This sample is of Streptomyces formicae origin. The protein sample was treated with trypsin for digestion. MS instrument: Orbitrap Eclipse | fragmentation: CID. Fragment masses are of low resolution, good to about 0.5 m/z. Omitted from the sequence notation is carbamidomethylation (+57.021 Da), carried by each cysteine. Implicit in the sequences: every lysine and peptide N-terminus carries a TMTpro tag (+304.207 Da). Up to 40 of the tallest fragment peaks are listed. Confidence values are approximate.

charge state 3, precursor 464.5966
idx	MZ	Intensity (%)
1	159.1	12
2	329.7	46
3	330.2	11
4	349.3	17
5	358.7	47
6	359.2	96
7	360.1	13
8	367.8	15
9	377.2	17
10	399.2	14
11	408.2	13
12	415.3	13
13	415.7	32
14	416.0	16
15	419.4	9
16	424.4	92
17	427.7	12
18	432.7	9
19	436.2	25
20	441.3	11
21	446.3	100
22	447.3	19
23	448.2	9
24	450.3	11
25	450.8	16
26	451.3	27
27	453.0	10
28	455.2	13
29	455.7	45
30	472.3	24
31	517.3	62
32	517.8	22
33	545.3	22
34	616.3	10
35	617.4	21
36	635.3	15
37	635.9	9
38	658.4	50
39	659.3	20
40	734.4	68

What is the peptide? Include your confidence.
1) GWSVWLPSR | 0.99

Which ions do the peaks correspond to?
159.1 [immonium W], 329.7 [y5++], 358.7 [b4-H2O++], 359.2 [y3], 360.1 [y3 iso1], 367.8 [b4++], 455.2 [y4-NH3], 472.3 [y4], 517.3 [b6++], 617.4 [b3-H2O], 635.3 [b3], 658.4 [y5], 659.3 [y5 iso1], 734.4 [b4]